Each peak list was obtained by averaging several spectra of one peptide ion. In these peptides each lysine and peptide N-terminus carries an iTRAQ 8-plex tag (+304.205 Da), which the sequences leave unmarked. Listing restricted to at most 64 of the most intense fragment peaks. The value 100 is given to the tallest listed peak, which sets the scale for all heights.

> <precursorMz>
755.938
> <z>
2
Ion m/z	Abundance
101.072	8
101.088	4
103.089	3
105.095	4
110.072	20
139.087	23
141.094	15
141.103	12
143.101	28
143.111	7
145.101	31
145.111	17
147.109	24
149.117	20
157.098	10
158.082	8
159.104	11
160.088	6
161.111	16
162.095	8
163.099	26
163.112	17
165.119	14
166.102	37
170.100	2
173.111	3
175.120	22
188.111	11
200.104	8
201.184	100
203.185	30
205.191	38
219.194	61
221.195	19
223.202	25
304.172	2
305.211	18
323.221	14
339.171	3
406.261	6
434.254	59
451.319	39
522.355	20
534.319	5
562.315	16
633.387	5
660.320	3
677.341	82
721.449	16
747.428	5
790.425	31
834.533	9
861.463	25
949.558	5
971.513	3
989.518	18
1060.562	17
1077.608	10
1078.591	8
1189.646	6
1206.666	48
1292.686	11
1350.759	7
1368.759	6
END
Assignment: EQDIAQAK (99%)
Mods: only the fixed ones; Calculated monoisotopic mass: 1509.8612 Da; Matched intensity: 34%; Bond coverage: 7 of 7; Order not fixed by the main ion series: none
Interpreted peaks:
677.341	b3+
434.254	b1+
451.319	y1+
790.425	b4+
861.463	b5+
522.355	y2+
989.518	b6+
305.211	tag ion
1060.562	b7+
721.449	y4+
562.315	b2+
1077.608	y7+
834.533	y5+
101.072	imm Q
406.261	a1+
747.428	parent-NH3++
949.558	y6+
633.387	y3-NH3+
534.319	a2+
971.513	b6-H2O+
660.320	b3-NH3+

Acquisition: Organism: Escherichia coli. For these spectra the fragmentation method was HCD.